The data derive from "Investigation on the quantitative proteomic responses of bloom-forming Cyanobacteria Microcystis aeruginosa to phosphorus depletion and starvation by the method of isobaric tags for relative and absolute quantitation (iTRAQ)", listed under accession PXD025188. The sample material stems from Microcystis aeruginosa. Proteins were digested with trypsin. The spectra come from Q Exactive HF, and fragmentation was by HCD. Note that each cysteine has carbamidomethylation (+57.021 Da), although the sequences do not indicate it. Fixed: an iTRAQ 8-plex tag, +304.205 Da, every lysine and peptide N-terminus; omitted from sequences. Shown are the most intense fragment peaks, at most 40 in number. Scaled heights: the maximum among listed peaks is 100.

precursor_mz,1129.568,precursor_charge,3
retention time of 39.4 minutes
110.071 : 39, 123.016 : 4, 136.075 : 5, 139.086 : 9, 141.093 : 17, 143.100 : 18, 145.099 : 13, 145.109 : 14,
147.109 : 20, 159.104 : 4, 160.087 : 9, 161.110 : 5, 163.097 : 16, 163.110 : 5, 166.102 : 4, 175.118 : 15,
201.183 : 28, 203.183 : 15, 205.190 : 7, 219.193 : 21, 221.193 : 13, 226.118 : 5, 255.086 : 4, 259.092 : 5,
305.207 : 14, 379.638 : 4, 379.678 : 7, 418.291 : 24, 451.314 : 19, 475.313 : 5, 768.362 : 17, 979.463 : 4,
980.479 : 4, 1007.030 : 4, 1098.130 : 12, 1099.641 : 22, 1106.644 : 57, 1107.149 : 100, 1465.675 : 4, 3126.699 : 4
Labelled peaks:
ion	m/z
y(1) +R	175.12
b(1) +L	418.29
b(2) +G	475.31
b(18)^2+	980.48
y(6)-18	768.36
y(9)-18	979.46
y(14)-17	1465.68
imm H	110.07
imm Y	136.08
Best candidate: LGFVGMGVSGGEEGALHGPSLMPGGTEFAYR isolated at M+2 (60%); else none of these (40%)
Neutral mass: 3385.682 Da (M+2 peak)